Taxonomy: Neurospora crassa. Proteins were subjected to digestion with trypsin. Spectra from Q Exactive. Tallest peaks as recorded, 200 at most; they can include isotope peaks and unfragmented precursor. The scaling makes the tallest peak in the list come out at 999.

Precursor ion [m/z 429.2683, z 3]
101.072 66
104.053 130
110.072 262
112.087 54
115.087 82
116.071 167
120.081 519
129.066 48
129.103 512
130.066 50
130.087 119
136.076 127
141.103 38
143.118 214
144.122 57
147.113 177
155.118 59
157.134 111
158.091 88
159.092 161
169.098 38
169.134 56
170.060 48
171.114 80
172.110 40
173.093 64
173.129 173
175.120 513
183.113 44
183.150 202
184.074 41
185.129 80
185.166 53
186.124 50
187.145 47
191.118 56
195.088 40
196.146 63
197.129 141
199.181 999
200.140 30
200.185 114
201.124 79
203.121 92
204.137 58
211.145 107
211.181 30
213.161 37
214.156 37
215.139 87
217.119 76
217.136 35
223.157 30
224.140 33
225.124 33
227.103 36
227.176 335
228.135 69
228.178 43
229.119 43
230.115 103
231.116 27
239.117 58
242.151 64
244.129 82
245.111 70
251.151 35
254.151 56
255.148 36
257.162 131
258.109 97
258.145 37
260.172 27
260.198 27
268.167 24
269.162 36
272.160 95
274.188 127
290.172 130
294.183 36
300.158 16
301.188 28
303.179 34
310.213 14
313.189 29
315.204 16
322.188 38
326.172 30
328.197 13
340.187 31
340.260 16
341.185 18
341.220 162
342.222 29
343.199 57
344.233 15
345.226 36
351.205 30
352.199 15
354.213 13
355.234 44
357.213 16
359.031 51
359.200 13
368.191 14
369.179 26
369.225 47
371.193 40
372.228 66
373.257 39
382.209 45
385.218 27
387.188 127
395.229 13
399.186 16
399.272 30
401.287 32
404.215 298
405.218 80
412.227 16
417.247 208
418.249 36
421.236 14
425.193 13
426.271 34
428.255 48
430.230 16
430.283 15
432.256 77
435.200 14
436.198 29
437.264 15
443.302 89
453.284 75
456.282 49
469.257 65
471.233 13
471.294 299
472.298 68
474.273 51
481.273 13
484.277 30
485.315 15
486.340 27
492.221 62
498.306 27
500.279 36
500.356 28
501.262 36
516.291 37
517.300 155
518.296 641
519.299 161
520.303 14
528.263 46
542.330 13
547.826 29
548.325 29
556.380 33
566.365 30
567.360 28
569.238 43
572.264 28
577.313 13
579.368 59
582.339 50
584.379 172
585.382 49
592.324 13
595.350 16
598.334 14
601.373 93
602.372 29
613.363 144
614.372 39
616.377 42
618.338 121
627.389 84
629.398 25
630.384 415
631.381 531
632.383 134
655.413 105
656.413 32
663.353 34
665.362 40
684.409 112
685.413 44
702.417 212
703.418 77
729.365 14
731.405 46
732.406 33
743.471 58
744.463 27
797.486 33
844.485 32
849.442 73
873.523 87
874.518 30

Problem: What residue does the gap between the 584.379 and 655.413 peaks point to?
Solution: The residue matching the gap of 71.034 is alanine (A), residue mass 71.037.

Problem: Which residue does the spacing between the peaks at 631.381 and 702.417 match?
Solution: The difference is 71.036, which corresponds to alanine (A), residue mass 71.037.

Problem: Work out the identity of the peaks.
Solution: 112.087 imm R-NH3, 158.091 y1-NH3, 175.120 y1, 242.151 int AAV, 244.129 int TAA, 257.162 y2-NH3, 274.188 y2, 301.188 b3, 343.199 y6-NH3++, 344.233 a4, 354.213 b4-H2O, 355.234 int AAVL, 372.228 b4, 417.247 y3, 418.249 y3 isotope, 426.271 b9-H2O++, 443.302 a5, 453.284 b5-H2O, 471.294 b5, 472.298 b5 isotope, 500.279 y4-H2O, 518.296 y4, 519.299 y4 isotope, 520.303 y4 2nd isotope, 547.826 b11-NH3++, 548.325 b11-NH3++ isotope, 556.380 a6, 566.365 b6-H2O, 584.379 b6, 585.382 b6 isotope, 613.363 y5-H2O, 614.372 y5-H2O isotope, 631.381 y5, 632.383 y5 isotope, 655.413 b7, 656.413 b7 isotope, 684.409 y6-H2O, 685.413 y6-H2O isotope, 702.417 y6, 703.418 y6 isotope, 797.486 y7-H2O

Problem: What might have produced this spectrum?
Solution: KTAAVLALTE(me)VR
Match confidence: strong, 90%
Also possible: none

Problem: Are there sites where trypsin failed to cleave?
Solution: Yes, 1: after K1.

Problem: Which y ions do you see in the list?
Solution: y1, y2, y3, y4, y5 and y6.